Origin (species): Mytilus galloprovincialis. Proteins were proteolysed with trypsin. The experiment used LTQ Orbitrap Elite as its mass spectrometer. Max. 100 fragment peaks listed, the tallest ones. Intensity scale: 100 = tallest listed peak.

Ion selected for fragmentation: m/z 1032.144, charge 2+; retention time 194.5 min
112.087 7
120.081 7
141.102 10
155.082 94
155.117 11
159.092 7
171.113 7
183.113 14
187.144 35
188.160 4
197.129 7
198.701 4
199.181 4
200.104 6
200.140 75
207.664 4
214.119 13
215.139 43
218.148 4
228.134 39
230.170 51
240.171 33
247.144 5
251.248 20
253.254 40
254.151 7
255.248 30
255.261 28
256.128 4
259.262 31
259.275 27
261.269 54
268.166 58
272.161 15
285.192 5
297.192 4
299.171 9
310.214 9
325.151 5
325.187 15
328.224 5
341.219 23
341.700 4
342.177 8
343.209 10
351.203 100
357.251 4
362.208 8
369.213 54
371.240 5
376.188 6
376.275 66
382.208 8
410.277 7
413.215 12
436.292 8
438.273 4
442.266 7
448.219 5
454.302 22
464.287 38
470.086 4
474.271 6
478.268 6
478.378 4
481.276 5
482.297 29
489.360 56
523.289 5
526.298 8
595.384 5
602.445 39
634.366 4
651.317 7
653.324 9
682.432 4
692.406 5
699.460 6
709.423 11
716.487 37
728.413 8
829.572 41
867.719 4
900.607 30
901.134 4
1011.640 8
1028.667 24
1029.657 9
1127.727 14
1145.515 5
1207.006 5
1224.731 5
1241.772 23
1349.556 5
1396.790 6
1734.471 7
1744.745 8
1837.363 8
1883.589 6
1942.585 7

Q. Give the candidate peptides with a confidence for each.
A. NIPGITLINVQALNLLK[+229.1629]
Chance of being right: 99%
Competing matches: none

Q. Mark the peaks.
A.
* 200.140 = a2
* 376.275 = y1
* 268.166 = int IPG
* 489.360 = y2
* 369.213 = int PGIT
* 230.170 = whole tag
* 829.572 = y5
* 602.445 = y3
* 228.134 = b2
* 716.487 = y4
* 900.607 = y6
* 482.297 = int PGITL
* 1028.667 = y7
* 341.219 = int LIN
* 1241.772 = y9
* 454.302 = int LNLL
* 272.161 = int GIT
* 325.187 = b3
* 1127.727 = y8
* 413.215 = int NVQA
* 709.423 = b7
* 299.171 = int VQA
* 310.214 = int ITL-H2O
* 1011.640 = y7-NH3
* 382.208 = b4
* 342.177 = int NVQ
* 442.266 = int TLIN
* 254.151 = int GIT-H2O
* 699.460 = y4-NH3
* 478.268 = b5-NH3
* 328.224 = int ITL
* 595.384 = int PGITLI
* 297.192 = a3

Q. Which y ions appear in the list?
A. y1, y2, y3, y4, y5, y6, y7, y8 and y9.

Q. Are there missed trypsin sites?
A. No site was missed.

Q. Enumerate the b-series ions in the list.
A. b2, b3, b4 and b7.

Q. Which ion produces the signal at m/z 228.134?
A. That's b2 at m/z 228.134, in other words the first 2 residues (NI), charge 1+.